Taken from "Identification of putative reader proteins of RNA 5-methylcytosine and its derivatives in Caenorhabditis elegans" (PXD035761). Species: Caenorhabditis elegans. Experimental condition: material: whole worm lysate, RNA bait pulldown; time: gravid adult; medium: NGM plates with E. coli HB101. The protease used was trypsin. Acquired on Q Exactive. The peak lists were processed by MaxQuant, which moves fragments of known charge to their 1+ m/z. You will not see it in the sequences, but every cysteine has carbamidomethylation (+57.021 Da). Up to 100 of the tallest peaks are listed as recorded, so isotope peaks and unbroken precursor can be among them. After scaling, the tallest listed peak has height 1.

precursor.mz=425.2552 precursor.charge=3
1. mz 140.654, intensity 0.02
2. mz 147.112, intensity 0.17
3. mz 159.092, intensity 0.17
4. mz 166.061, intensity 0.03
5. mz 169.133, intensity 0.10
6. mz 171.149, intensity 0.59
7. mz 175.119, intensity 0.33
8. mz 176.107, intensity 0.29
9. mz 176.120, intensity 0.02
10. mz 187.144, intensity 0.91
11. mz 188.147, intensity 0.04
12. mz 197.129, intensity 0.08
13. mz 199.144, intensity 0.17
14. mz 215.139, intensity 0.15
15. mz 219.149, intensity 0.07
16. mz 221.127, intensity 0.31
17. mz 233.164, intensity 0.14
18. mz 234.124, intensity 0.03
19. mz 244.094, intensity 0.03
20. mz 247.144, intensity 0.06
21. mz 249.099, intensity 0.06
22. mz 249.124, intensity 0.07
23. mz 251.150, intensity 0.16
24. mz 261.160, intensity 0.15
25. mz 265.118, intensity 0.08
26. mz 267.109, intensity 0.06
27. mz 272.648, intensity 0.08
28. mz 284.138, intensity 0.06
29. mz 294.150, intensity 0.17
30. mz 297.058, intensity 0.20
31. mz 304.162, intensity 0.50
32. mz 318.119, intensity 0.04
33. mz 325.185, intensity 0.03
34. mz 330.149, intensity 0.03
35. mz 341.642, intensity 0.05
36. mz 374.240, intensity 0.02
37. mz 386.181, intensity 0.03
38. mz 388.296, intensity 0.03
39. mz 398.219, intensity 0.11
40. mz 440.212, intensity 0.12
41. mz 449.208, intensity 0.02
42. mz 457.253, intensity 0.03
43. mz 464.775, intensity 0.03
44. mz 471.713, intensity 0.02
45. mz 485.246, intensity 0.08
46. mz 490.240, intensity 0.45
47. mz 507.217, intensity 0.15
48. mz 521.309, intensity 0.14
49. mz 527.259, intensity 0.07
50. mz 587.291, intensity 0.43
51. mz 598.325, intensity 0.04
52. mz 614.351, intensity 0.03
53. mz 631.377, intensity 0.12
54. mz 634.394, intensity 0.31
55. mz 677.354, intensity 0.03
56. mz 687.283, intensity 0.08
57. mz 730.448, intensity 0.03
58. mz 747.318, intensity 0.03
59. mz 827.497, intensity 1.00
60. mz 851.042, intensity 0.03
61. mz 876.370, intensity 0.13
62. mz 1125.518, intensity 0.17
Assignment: VVFTPVQDLKK [firm, 99%]
Modified residues: none | Formula: C60H100N14O16 | Theoretical neutral mass: 1272.7442 Da | Precursor mass error: -0.3 ppm | Bonds covered: 7 of 10 | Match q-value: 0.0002 | From protein: ATP-dependent 6-phosphofructokinase 1 (pfk-1.1, Q9TZL8) | Order taken from the database: Q7-D8, L9-K10
What each peak is: 827.497 y7, 171.149 a2, 147.112 y1, 199.144 b2, 631.377 y5, 440.212 int(PVQD), 325.185 int(PVQ), 614.351 y5-NH3, 730.448 y6, 464.775 y8(2+), 388.296 y3